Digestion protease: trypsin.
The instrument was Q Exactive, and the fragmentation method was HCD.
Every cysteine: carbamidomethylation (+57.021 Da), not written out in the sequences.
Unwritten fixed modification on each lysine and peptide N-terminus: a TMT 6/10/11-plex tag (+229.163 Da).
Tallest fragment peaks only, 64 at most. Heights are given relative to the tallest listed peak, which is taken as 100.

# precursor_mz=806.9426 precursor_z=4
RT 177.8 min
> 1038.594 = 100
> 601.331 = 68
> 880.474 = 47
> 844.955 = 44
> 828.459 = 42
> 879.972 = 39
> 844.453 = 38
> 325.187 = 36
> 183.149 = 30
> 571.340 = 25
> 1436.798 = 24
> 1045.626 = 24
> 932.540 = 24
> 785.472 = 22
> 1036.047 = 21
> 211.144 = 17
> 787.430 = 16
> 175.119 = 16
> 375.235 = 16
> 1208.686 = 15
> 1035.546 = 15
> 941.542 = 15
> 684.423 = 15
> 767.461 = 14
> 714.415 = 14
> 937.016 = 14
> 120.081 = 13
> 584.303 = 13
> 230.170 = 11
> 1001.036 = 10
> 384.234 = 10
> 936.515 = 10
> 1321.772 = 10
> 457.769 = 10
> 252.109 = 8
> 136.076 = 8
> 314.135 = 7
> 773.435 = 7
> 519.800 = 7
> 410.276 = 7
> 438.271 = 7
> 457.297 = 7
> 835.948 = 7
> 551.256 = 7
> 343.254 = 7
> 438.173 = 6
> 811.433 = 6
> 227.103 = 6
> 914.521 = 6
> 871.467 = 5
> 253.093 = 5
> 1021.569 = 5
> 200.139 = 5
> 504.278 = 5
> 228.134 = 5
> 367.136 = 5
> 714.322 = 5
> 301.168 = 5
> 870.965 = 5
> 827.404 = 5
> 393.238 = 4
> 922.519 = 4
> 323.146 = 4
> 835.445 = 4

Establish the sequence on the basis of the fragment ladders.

Taking the precursor at m/z 806.9426 with its charge of 4+, we get a neutral mass of 3223.741 Da.

y ions, from the C-terminus, starting at water plus a proton (19.018):
y1 175.119: +156.101 = R
y3 375.235: +200.116 = a gap (could be L/I + S, or T + V, in either order)
y4 504.278: +129.043 = E
y5 601.331: +97.053 = P
y6 714.415: +113.084 = L/I
y7 828.459: +114.044 = N
y8 941.542: +113.083 = L/I
y9 1038.594: +97.052 = P
Delta mass, final y ion to intact peptide (MH+): 2186.15 = a gap of unknown composition

We read the b series from the N-terminus, starting from a proton (1.007):
b1 343.254: +342.247 = L/I with the terminal +229.16
b2 457.297: +114.043 = N
b3 571.340: +114.043 = N
b4 684.423: +113.083 = L/I
b5 785.472: +101.049 = T
b6 932.540: +147.068 = F
b7 1045.626: +113.086 = L/I
b8 1208.686: +163.060 = Y
b9 1321.772: +113.086 = L/I
b10 1436.798: +115.026 = D

From b 1436.798, y 1038.594 and the neutral mass: 750.36 = a gap of unknown composition

Result: LNNLTFLYLD[750.36]PLNLPE[200.116]R, incomplete where a mass is shown. Read L as L or I.

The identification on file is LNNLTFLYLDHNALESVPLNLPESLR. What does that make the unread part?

750.36 Da is HNALESV, whose residues add up to 750.366.
200.116 Da is SL, whose residues add up to 200.116.
Calculated mass 3223.744 Da; observed 3223.741 Da.

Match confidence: 99%
Peak labels: 175.119: y1, 375.235: y3, 504.278: y4, 601.331: y5, 301.168: y5++, 714.415: y6, 828.459: y7, 941.542: y8, 1038.594: y9, 519.800: y9++, 343.254: b1, 457.297: b2, 571.340: b3, 684.423: b4, 785.472: b5, 932.540: b6, 1045.626: b7, 1208.686: b8, 1321.772: b9, 1436.798: b10, 787.430: b11++, 844.453: b12++, 879.972: b13++, 936.515: b14++, 1001.036: b15++, 584.303: y5-NH3, 811.433: y7-NH3, 1021.569: y9-NH3, 767.461: b5-H2O, 914.521: b6-H2O, 835.445: b12-H2O++, 835.948: b12-NH3++, 870.965: b13-H2O++, 871.467: b13-NH3++, 1035.546: b16-H2O++, 1036.047: b16-NH3++, 183.149: internal PL-CO, 200.139: internal NL-CO, 211.144: internal PL, 227.103: internal PE, 228.134: internal NL, 252.109: internal HN, 253.093: internal DH, 314.135: internal PES, 323.146: internal HNA, 325.187: internal PLN, 367.136: internal DHN, 438.173: internal DHNA, 438.271: internal PLNL, 120.081: imm. F, 136.076: imm. Y, 230.170: intact tag, 844.955: b12++ M+1, 880.474: b13++ M+1, 937.016: b14++ M+1